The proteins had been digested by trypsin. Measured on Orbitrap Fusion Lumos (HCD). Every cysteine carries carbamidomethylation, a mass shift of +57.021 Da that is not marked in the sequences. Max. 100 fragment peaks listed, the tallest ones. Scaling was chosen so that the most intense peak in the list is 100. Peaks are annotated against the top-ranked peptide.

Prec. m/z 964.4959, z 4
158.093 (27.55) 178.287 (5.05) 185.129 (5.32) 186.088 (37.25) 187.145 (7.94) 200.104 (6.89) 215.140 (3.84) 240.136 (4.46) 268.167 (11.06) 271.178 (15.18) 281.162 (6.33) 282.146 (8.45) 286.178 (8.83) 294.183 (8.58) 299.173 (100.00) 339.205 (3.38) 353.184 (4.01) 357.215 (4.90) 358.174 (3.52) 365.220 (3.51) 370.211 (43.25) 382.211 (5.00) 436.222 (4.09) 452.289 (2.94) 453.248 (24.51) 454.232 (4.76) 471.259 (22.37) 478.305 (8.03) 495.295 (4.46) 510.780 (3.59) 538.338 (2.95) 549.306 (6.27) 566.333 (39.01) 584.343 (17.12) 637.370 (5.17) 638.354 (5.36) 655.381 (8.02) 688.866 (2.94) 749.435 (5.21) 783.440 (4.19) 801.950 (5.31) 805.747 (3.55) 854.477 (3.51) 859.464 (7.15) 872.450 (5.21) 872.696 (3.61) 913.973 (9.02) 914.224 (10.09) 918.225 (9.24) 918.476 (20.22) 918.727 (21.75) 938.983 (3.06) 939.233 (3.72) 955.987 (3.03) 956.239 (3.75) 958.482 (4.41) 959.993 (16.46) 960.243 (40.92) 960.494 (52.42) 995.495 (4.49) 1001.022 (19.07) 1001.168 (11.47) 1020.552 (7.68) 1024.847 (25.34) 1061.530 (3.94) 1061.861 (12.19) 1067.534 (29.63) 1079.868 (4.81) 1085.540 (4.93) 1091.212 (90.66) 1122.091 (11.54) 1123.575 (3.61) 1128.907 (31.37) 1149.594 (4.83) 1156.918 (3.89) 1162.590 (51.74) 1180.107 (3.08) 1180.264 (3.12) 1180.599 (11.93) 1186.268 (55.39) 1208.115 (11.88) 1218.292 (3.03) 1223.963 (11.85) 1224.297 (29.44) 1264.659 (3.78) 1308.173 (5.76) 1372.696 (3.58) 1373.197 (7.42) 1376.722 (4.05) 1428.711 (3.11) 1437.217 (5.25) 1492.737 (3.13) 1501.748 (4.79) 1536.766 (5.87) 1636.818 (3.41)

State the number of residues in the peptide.
36 amino acid residues.

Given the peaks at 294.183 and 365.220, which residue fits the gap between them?
The step is 71.037; alanine (A) has residue mass 71.037 and matches it.

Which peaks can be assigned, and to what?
{"294.183": "y2", "365.220": "y3", "478.305": "y4", "749.435": "y6", "1020.552": "y9", "510.780": "y9^2", "1149.594": "y10", "1376.722": "y12", "688.866": "y12^2", "801.950": "y14^2", "859.464": "y15^2", "1001.022": "y18^2", "1122.091": "y20^2", "1208.115": "y22^2", "805.747": "y22^3", "1264.659": "y23^2", "1308.173": "y24^2", "872.450": "y24^3", "1372.696": "y25^2", "1437.217": "y26^2", "958.482": "y26^3", "1001.168": "y27^3", "1536.766": "y28^2", "1024.847": "y28^3", "1067.534": "y29^3", "1091.212": "y30^3", "1128.907": "y31^3", "1162.590": "y32^3", "1186.268": "y33^3", "1223.963": "y34^3", "918.225": "y34^4", "186.088": "b2", "299.173": "b3", "370.211": "b4", "471.259": "b5", "584.343": "b6", "655.381": "b7", "783.440": "b8", "854.477": "b9", "1428.711": "y26-17^2", "1492.737": "y27-17^2", "281.162": "b3-18", "282.146": "b3-17", "353.184": "b4-17", "453.248": "b5-18", "454.232": "b5-17", "566.333": "b6-18", "637.370": "b7-18", "638.354": "b7-17", "158.093": "a2", "271.178": "a3", "959.993": "precursor-18^4", "960.243": "precursor-17^4", "185.129": "int(AL)", "187.145": "int(TI-28)", "200.104": "int(AQ)", "215.140": "int(TI)", "268.167": "int(LAT-18)", "286.178": "int(LAT)", "357.215": "int(ALAT)", "358.174": "int(DNK)", "918.476": "y34^4 isotope", "918.727": "y34^4 2nd isotope", "960.494": "precursor-17^4 isotope", "1224.297": "y34^3 isotope", "1373.197": "y25^2 isotope"}

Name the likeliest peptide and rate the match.
NALATIAQAQEESLGDNKPADDLLNLEGVDRDLAFK
Probability correct: 99%